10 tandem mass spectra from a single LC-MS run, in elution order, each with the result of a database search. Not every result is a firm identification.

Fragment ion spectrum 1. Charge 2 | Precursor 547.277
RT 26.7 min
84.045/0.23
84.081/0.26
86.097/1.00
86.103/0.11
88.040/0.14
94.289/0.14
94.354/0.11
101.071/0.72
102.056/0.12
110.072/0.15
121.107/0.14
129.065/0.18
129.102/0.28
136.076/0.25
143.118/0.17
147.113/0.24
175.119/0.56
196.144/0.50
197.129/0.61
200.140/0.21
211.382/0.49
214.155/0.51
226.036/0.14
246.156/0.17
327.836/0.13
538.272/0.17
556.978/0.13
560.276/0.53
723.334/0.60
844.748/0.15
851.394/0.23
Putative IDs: no peptide assigned
Observed mass: 1092.539 Da

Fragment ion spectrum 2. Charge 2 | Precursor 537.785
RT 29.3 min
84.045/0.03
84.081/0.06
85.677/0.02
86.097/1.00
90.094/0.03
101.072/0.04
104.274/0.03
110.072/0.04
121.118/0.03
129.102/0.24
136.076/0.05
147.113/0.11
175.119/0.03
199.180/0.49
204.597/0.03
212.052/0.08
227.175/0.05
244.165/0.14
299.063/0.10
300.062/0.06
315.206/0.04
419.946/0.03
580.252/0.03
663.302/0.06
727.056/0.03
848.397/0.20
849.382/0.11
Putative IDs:
  LIGQSC[+57.0215]TAPK (80%)
Observed mass: 1073.555 Da
Peak identities: immonium Q-17 at 84.045, immonium K-17 at 84.081, immonium L/I at 86.097, immonium Q at 101.072, y1-18 at 129.102, y1 at 147.113, a2 at 199.180, b2 at 227.175, y2 at 244.165, y3 at 315.206, y6 at 663.302, y8 at 848.397

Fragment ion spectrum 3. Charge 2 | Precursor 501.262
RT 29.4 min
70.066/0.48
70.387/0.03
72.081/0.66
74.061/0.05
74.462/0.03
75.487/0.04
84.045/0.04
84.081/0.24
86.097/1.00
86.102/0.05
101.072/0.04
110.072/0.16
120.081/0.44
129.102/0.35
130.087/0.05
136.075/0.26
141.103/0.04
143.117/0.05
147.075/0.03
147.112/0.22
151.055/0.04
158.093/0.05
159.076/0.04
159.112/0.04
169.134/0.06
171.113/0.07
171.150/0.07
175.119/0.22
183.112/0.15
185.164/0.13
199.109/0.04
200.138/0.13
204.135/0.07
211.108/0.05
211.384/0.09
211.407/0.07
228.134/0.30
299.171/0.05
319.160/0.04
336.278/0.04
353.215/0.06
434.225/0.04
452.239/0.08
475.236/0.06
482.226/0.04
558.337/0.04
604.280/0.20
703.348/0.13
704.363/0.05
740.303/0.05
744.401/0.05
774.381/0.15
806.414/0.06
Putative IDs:
  LNAVEYHR (75%)
Observed mass: 1000.509 Da
Peak identities: immonium V at 72.081, immonium E-18 at 84.045, immonium L/I at 86.097, immonium H at 110.072, immonium Y at 136.075, AV-28 internal at 143.117, y1-17 at 158.093, AV internal at 171.113, y1 at 175.119, a2 at 200.138, b2-17 at 211.108, b2 at 228.134, b3 at 299.171, y3 at 475.236, y4 at 604.280, y5 at 703.348, y6 at 774.381

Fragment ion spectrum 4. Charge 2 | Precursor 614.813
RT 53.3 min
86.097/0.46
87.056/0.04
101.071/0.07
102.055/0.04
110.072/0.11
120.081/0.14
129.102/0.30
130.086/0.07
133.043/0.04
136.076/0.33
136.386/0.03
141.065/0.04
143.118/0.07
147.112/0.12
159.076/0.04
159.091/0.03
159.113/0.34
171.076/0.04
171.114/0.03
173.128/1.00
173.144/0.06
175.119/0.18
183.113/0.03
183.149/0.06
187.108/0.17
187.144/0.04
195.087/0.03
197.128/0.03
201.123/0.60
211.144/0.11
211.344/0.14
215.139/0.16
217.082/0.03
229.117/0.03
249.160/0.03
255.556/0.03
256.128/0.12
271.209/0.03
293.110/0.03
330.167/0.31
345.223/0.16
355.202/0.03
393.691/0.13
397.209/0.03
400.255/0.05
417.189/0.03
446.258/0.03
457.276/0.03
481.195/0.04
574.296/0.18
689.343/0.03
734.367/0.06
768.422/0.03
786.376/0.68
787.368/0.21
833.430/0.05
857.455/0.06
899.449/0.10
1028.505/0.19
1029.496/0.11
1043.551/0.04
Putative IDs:
  TVELPDNDAVR (90%)
Bond coverage: 6 of 10
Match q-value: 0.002
Observed mass: 1227.611 Da
Peak identities: immonium L/I at 86.097, immonium N at 87.056, immonium E at 102.055, AV-28 internal at 143.118, AV internal at 171.114, a2 at 173.128, y1 at 175.119, b2-18 at 183.113, LP-28 internal at 183.149, b2 at 201.123, LP internal at 211.144, VE internal at 229.117, b3 at 330.167, y3 at 345.223, y7(2+) at 393.691, y5 at 574.296, y7 at 786.376, y8 at 899.449, y9 at 1028.505

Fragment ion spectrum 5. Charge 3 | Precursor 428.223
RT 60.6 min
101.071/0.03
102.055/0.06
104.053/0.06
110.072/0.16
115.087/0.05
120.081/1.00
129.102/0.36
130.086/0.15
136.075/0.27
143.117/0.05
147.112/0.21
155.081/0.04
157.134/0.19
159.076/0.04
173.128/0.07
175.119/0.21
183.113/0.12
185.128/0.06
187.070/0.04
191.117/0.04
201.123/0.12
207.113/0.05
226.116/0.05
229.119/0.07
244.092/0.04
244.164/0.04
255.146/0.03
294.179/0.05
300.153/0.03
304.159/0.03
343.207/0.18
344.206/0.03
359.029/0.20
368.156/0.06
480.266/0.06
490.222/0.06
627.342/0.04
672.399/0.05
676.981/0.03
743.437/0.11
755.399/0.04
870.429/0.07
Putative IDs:
  LDAIDQFHPAR (99%)
Bond coverage: 8 of 10
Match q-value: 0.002
Observed mass: 1281.647 Da
Peak identities: immonium Q at 101.071, immonium H at 110.072, immonium F at 120.081, AI-28 internal at 157.134, DA-28 internal at 159.076, y1 at 175.119, AI internal at 185.128, DA internal at 187.070, a2 at 201.123, b2 at 229.119, DQ internal at 244.092, b3 at 300.153, y3 at 343.207, y4 at 480.266, y5 at 627.342, y6 at 755.399, y7 at 870.429

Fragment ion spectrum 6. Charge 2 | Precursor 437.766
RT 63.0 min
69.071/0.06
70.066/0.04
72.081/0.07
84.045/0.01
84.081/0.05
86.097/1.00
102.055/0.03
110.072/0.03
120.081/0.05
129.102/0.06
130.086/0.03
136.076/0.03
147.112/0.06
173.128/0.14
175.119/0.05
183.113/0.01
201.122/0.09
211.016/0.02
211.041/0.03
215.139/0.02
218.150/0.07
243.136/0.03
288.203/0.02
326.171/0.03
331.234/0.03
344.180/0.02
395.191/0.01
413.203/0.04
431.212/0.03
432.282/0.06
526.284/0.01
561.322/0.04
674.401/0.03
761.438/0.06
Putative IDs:
  TVLETIAK (95%)
Bond coverage: 6 of 7
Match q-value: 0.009
Observed mass: 873.517 Da
Peak identities: immonium V at 72.081, immonium E-18 at 84.045, immonium K-17 at 84.081, immonium L/I at 86.097, immonium E at 102.055, y1-18 at 129.102, y1-17 at 130.086, y1 at 147.112, a2 at 173.128, b2-18 at 183.113, b2 at 201.122, TI internal at 215.139, y2 at 218.150, LET-18 internal at 326.171, y3 at 331.234, LET internal at 344.180, y4 at 432.282, b5-18 at 526.284, y5 at 561.322, y6 at 674.401

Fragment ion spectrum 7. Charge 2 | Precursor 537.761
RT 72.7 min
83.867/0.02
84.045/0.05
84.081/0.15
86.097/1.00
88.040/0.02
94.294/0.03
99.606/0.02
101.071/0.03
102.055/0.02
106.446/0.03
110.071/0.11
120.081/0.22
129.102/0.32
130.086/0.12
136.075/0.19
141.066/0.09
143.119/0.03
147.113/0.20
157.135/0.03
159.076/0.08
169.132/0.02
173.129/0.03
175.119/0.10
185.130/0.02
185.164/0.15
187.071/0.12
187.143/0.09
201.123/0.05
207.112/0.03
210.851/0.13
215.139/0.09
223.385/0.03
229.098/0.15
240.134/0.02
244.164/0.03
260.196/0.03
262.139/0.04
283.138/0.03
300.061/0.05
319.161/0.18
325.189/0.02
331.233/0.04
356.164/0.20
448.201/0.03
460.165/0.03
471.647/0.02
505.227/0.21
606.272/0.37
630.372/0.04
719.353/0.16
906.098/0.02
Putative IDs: none found
Observed mass: 1073.507 Da

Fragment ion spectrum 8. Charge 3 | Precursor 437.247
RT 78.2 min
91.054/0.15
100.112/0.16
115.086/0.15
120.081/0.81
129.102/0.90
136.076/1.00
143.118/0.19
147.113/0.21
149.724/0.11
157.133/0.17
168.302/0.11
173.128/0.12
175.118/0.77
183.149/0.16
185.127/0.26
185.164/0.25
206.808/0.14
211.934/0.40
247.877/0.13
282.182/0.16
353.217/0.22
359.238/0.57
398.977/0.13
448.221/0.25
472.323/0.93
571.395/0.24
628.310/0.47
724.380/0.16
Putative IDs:
  KFGDYQVLAIR (45%)
  KFGDYQVIAIR (45%)
Mass alone cannot separate the I and L versions.
Observed mass: 1308.719 Da
Peak identities under the best match: immonium F at 120.081, immonium Y at 136.076, LA-28 internal at 157.133, y1 at 175.118, LA internal at 185.127, y3 at 359.238, b4 at 448.221, y4 at 472.323, y5 at 571.395

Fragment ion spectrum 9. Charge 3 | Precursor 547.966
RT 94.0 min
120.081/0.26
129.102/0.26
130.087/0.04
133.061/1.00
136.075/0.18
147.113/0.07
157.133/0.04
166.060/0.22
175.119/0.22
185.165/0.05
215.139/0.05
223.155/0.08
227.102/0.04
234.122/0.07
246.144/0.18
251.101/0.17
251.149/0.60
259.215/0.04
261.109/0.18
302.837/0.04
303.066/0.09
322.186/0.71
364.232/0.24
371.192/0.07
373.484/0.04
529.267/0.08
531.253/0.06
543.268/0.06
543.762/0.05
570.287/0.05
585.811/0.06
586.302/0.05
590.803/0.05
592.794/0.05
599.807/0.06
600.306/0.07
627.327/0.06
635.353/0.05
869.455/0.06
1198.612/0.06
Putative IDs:
  IHIFDKDSELVVLN (98%)
Bond coverage: 7 of 13
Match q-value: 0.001
Observed mass: 1640.876 Da
Peak identities: immonium F at 120.081, y1 at 133.061, a2 at 223.155, y2 at 246.144, b2 at 251.149, b3 at 364.232, b9(2+) at 543.268, b10-18(2+) at 590.803, b10(2+) at 599.807, b10(2+) isotope at 600.306, b7 at 869.455, b10 at 1198.612

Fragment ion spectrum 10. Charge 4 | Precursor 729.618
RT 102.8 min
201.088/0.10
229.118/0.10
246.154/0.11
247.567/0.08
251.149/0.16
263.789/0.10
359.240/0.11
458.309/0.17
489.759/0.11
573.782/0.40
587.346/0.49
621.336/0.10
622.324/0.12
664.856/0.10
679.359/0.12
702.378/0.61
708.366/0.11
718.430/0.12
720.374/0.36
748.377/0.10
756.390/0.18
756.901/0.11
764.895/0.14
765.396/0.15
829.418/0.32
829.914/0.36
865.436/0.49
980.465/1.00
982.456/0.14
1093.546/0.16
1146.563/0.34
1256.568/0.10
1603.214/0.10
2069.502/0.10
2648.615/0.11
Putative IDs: unidentified
Observed mass: 2914.443 Da

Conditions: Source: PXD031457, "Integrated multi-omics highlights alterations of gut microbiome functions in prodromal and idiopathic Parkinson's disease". Sample details: organism: human gut metagenome; material: feces. Protease for the digest: trypsin. The peptides were measured on Q Exactive HF.